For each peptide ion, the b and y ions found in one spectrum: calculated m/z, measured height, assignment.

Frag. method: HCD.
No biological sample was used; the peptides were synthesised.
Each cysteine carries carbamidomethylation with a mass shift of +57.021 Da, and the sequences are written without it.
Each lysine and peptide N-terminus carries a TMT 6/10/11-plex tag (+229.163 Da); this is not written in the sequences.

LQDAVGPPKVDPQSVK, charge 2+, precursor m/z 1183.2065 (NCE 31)
343.254 6 b1
376.276 20 y1
471.313 4 b2
475.344 2 y2
562.376 6 y3
586.340 23 b3
657.377 12 b4
728.450 4 y9++
756.445 26 b5
776.977 15 y10++
787.488 100 y5
789.966 37 b11++
805.488 16 y11++
813.467 19 b6
855.022 4 y12++
890.540 16 y13++
902.514 12 y6
946.038 2 b14++
948.054 2 y14++
995.572 6 b15++
1001.583 3 y7
1012.083 4 y15++
1364.830 4 b9
1463.899 5 b10
1552.946 10 y10
1578.926 44 b11
1609.968 14 y11
1780.073 5 y13

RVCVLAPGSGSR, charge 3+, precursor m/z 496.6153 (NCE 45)
175.119 94 y1
193.639 25 b1++
232.117 7 y5++
243.174 7 b2++
262.151 6 y2
280.643 24 y6++
319.172 9 y3
323.189 49 b3++
372.723 32 b4++
386.271 17 b1
406.204 17 y4
429.265 41 b5++
463.226 79 y5
464.784 33 b6++
485.340 28 b2
541.821 6 b8++
560.279 100 y6
585.337 4 b9++
631.316 32 y7
645.370 16 b3
744.439 34 b4
843.468 3 y9
857.523 14 b5
928.560 12 b6
1003.499 7 y10

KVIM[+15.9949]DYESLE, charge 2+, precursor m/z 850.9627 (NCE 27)
148.060 6 y1
261.145 10 y2
348.177 4 y3
477.219 2 y4
531.325 64 b5++
587.428 7 b1
612.857 21 b6++
640.282 2 y5
677.378 79 b7++
686.497 5 b2
720.894 100 b8++
777.436 52 b9++
799.581 8 b3
946.616 2 b4
1061.643 3 b5
1224.706 2 b6
1353.749 4 b7
1440.781 2 b8

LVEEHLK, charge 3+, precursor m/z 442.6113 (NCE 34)
313.713 25 y3++
343.254 17 b1
376.276 90 y1
378.234 4 y4++
419.237 28 b5++
442.323 20 b2
442.756 6 y5++
475.779 1 b6++
489.360 100 y2
492.290 2 y6++
571.365 48 b3
626.419 10 y3
700.408 88 b4
755.461 3 y4
837.467 6 b5

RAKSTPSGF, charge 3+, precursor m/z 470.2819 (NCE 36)
166.086 100 y1
193.639 7 b1++
223.108 45 y2
310.140 7 y3
407.193 32 y4
407.787 5 b3++
451.303 10 b4++
457.308 9 b2
501.827 21 b5++
550.353 4 b6++
593.869 33 b7++
622.380 29 b8++

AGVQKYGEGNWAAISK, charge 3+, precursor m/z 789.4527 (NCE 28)
301.207 19 b1
358.229 8 b2
376.276 32 y1
457.297 14 b3
463.308 82 y2
471.810 27 b5++
553.342 34 b6++
576.392 52 y3
581.853 16 b7++
585.356 8 b4
646.374 81 b8++
647.429 74 y4
674.885 20 b9++
718.466 69 y5
731.906 97 b10++
824.946 82 b11++
860.465 100 b12++
891.501 10 y12++
895.983 84 b13++
904.545 21 y6
952.525 35 b14++
955.530 17 y13++
996.041 10 b15++
1005.065 6 y14++
1018.588 3 y7
1033.575 24 y15++
1075.610 20 y8
1261.674 6 y10
1424.737 5 y11

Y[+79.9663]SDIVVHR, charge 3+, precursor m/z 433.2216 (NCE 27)
156.593 5 y2++
175.119 16 y1
206.127 12 y3++
255.661 20 y4++
312.178 30 y2
411.246 100 y3
473.200 6 b1
510.315 54 y4
560.232 3 b2
562.273 1 b7++
623.399 2 y5
675.259 87 b3
788.343 55 b4
887.411 10 b5
986.480 2 b6